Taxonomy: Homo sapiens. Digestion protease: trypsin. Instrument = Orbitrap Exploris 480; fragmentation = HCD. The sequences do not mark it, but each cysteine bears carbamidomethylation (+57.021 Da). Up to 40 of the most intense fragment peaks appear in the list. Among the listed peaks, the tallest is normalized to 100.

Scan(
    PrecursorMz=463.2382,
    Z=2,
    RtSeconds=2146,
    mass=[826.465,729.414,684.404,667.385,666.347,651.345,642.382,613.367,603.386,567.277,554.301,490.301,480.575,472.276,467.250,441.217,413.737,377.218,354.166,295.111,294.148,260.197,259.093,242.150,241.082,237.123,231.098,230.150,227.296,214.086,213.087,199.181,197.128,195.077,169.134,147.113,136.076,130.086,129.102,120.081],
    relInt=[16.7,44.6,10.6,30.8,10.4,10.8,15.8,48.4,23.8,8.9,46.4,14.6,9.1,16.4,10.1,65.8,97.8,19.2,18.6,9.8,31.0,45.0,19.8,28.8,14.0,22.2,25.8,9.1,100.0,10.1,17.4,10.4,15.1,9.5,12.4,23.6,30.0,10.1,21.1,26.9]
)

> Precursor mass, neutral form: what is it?
924.462 Da. Working: subtract the proton mass 1.00728 from the m/z, then multiply by 2.

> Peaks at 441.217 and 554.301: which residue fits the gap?
The gap is 113.084, which matches leucine or isoleucine (L/I), residue mass 113.084.

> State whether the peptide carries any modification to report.
Yes, it has oxidation on M6.

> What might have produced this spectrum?
EELLFM[Oxidation]K [high, 99%]

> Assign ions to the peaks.
mz,ion
120.081,imm F
129.102,y1-H2O
130.086,y1-NH3
147.113,y1
230.150,y2-CH4SO
231.098,a2
241.082,b2-H2O
259.093,b2
294.148,y2
354.166,b3-H2O
377.218,y3-CH4SO
441.217,y3
467.250,b4-H2O
490.301,y4-CH4SO
554.301,y4
603.386,y5-CH4SO
667.385,y5
Probable second peptide in the scan: VPSGLPDLK (2+), giving b2 197.128, y2 260.197, y4 472.276, y6 642.382, b7 666.347, y7 729.414, y8 826.465